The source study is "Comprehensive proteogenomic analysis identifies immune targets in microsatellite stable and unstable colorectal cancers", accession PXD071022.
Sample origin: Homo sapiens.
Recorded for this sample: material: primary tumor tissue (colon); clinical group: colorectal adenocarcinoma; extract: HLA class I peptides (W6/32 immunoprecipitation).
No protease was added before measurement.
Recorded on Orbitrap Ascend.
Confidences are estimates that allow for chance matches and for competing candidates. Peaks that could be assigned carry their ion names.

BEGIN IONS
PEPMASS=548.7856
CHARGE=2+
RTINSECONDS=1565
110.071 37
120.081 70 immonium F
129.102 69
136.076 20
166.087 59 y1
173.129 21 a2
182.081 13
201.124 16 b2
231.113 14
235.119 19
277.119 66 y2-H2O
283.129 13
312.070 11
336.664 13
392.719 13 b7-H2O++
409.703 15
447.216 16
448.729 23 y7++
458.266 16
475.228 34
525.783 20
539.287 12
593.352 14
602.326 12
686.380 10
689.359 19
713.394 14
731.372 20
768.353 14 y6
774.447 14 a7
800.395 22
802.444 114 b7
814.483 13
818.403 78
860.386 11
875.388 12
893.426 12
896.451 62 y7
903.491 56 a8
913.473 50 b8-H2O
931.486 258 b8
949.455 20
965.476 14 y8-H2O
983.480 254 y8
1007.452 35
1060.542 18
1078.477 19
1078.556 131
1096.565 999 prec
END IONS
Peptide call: ISKRSTEEF
Certainty: 99%
Chemical formula: C47H77N13O17
Theoretical neutral mass: 1095.5560 Da
Precursor mass error: +0.6 ppm
Protein's organism: Homo sapiens
Neutral mass: 1095.557 Da
Order not shown by the fragments: R4-E7